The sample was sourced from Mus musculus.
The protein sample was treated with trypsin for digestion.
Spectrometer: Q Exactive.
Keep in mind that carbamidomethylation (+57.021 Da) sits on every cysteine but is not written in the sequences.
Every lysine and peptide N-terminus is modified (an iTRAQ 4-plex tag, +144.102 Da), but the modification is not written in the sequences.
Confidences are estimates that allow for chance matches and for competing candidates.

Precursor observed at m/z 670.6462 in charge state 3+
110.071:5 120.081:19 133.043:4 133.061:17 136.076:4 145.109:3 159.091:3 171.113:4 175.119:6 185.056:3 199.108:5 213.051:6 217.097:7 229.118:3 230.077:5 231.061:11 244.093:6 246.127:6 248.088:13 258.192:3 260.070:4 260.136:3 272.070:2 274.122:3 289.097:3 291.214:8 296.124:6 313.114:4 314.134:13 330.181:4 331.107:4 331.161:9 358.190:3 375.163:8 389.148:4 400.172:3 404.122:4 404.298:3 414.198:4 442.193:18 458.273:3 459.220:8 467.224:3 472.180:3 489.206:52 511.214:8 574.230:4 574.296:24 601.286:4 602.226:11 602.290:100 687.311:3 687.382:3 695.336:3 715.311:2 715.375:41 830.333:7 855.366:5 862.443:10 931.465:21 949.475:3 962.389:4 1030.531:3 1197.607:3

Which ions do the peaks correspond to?
133.061 (y1), 248.088 (y2), 962.389 (y8), 260.136 (b1), 375.163 (b2), 489.206 (b3), 602.290 (b4), 715.375 (b5), 862.443 (b6), 949.475 (b7), 230.077 (y2-H2O), 231.061 (y2-NH3), 472.180 (b3-NH3), 931.465 (b7-H2O), 1030.531 (b8-H2O), 574.296 (a4), 687.382 (a5), 171.113 (internal PT-CO), 199.108 (internal PT), 229.118 (internal ID), 244.093 (internal DQ), 246.127 (internal CI-CO), 274.122 (internal CI), 289.097 (internal QC), 296.124 (internal PTD-H2O), 314.134 (internal PTD), 389.148 (internal CID), 404.122 (internal DQC), 442.193 (internal PTDQ), 602.226 (internal PTDQC), 715.311 (internal PTDQCI), 120.081 (F immonium), 133.043 (C(cam) immonium), 145.109 (whole tag)

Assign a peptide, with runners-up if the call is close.
DDNIIFSVPTDQCIDN
Assignment confidence: 99%
Competing matches: none in contention

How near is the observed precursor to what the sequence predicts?
The calculated value is m/z 670.6463, and the resulting error is -0.1 ppm.